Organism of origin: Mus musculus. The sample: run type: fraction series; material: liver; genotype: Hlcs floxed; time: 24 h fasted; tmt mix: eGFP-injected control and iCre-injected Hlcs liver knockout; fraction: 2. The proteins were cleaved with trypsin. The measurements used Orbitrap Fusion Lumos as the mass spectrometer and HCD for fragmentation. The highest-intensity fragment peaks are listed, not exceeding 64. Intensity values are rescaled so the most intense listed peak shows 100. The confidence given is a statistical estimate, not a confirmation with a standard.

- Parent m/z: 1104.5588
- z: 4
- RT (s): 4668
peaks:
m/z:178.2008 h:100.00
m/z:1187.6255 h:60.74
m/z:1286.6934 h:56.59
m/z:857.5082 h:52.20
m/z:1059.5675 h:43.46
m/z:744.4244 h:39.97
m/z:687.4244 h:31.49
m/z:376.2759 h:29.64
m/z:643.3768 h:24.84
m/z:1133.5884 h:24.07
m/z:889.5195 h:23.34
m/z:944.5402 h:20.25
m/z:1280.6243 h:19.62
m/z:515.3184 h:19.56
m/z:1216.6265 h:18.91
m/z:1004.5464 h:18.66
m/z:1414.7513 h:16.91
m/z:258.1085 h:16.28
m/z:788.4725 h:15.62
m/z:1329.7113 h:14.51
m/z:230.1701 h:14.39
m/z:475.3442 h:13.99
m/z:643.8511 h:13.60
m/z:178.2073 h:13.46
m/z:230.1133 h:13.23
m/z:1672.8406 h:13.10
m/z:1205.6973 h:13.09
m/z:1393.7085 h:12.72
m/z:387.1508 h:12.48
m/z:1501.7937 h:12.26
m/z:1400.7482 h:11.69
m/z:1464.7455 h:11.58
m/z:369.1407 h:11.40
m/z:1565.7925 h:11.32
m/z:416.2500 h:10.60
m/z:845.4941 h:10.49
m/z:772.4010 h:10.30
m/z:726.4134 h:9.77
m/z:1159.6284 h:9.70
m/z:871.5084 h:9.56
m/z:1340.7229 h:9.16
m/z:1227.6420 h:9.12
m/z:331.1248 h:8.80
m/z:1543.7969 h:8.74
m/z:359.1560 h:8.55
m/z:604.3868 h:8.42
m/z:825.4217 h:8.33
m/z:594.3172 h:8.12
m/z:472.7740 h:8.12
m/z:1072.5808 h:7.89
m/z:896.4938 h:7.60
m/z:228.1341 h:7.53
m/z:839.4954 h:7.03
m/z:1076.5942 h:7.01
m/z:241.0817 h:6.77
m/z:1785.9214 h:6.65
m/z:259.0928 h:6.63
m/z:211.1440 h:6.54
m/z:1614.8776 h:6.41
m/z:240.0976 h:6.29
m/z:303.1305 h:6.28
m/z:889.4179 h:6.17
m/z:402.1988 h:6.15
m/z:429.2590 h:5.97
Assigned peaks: y1 (376.2759), y2 (475.3442), y3 (604.3868), b1 (416.2500), b2 (515.3184), b3 (643.3768), b4 (744.4244), b5 (857.5082), b6 (944.5402), b7 (1059.5675), b8 (1187.6255), b9 (1286.6934), b10 (1414.7513), b11 (1543.7969), b12 (1672.8406), b13 (1785.9214), y4-H2O (687.4244), y5-CH4SO (788.4725), y6-CH4SO (889.5195), y7-CH4SO (1004.5464), y8-CH4SO (1133.5884), y9-CH4SO (1280.6243), y10-CH4SO (1393.7085), y11-CH4SO (1464.7455), y12-CH4SO (1565.7925), b4-H2O (726.4134), b5-H2O (839.4954), a8 (1159.6284), internal VQ (228.1341), internal QT (230.1133), internal QE-H2O (240.0976), internal EE-H2O (241.0817), internal QE (258.1085), internal EE (259.0928), internal QSS (303.1305), internal SDQ (331.1248), internal TQE (359.1560), internal QEE-H2O (369.1407), internal QEE (387.1508), internal SSQV (402.1988), tag ion (230.1701)
Peptide call: (+229.16)-WVQTLSDQVQEELQSSQVTQELTALM(+15.99)EDTM(+15.99)TEVK(+229.16)
Posterior probability: 90%
Elemental formula: C182[13C]8H310N44[15N]2O69S2 | Precursor error: +5.6 ppm | Backbone bonds with an ion: 16 of 33 | Protein's organism: Mus musculus